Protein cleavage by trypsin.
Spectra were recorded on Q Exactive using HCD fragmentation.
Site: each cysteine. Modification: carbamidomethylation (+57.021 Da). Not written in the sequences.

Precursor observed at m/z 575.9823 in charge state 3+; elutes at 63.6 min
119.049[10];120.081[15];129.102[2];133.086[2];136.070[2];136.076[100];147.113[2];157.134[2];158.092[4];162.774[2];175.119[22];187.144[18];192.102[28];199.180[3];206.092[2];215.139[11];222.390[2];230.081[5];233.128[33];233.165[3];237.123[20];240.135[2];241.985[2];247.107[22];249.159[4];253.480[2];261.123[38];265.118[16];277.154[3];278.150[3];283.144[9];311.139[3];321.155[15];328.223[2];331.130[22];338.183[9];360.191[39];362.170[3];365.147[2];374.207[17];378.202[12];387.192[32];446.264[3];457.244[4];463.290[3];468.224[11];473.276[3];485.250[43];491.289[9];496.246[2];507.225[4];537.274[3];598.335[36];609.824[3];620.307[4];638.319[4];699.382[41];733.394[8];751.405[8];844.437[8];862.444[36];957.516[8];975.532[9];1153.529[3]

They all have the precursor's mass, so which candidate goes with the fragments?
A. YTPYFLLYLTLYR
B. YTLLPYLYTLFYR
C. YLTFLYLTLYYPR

Option: B; peptide: YTLLPYLYTLFYR. Matched b and y ions: 4 for A, 11 for B and 3 for C.

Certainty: 99%
Ions assigned:
120.081	Imm-F
136.076	Imm-Y
158.092	y1-NH3
175.119	y1
187.144	TL-CO internal
215.139	TL internal
233.128	PY-CO internal
237.123	a2
247.107	b2-H2O
249.159	YL-CO internal
261.123	PY internal
265.118	b2
277.154	YL internal
283.144	FY-CO internal
311.139	FY internal
321.155	y2-NH3
328.223	TLL internal
338.183	y2
360.191	b3-H2O
374.207	LPY internal
378.202	b3
463.290	a4
468.224	y3-NH3
473.276	b4-H2O
485.250	y3
491.289	b4
537.274	PYLY internal
598.335	y4
638.319	PYLYT internal
699.382	y5
733.394	b6-H2O
751.405	b6
844.437	y6-H2O
862.444	y6
957.516	y7-H2O
975.532	y7